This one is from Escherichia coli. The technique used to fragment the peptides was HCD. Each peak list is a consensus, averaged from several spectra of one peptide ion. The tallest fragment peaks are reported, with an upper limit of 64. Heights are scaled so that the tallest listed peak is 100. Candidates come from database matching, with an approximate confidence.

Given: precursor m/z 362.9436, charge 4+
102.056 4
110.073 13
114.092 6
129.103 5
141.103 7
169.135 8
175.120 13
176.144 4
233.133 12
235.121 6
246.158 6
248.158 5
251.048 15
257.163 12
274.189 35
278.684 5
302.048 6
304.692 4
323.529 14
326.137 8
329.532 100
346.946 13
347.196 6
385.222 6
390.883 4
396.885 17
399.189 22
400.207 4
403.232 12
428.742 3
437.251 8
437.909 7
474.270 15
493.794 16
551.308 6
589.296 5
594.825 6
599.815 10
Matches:
1. M[Oxidation]ISDIRKDAEVR (prob. 99%)
PTMs: oxidation on M1
Molecular formula: C59H105N19O21S
Monoisotopic mass: 1447.7453 Da
Share of listed intensity explained: 69%
Bonds covered: 9 of 11
Source protein: Ribosome-recycling factor (frr, P0A805)
Position in protein: 1-12
Order taken from the database: M1-I2, R6-K7
Ion assignments: imm(E) (102.056), y1 (175.120), a2 (233.133), y2-NH3 (257.163), y2 (274.189), y8+++ (329.532), precursor-CH4SO++++ (346.946), precursor-CH4SO++++ 13C (347.196), y3-H2O (385.222), y10+++ (396.885), b4-CH4SO (399.189), y3 (403.232), y7-NH3++ (428.742), y7++ (437.251), y4 (474.270), y8++ (493.794), y9++ (551.308), y5 (589.296), y10++ (594.825)